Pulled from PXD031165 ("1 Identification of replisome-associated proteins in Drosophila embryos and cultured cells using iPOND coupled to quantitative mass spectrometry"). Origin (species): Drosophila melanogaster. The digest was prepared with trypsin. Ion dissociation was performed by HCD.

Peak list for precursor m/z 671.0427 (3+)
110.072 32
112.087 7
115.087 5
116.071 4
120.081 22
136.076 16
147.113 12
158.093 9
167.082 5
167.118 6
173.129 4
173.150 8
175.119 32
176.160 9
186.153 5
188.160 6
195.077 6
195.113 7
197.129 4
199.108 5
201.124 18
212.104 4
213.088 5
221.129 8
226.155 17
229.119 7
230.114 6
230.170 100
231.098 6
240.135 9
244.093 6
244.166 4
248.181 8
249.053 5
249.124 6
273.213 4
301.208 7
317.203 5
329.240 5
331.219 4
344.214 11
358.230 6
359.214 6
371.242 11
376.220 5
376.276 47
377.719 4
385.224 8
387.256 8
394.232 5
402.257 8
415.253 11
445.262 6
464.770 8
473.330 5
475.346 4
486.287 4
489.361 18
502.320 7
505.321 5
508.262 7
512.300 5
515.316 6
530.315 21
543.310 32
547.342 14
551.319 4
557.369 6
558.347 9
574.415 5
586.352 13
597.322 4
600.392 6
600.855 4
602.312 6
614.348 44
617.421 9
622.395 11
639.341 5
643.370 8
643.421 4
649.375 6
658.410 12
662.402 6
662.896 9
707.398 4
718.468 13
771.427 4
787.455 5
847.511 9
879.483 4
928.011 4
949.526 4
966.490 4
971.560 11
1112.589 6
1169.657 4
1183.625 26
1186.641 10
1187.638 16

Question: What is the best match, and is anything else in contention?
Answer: ATQK[TMT6plex]EETFETQIK[TMT6plex]
How sure: very strong

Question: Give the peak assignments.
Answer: whole tag = 230.17, y1 = 376.28, immonium F = 120.08, y2 = 489.36, y4 = 718.47, b4 = 658.41, y5-H2O²⁺ = 415.25, y3 = 617.42, y5 = 847.51, b5-H2O²⁺ = 385.22, y3-NH3 = 600.39, b5²⁺ = 394.23, b5 = 787.46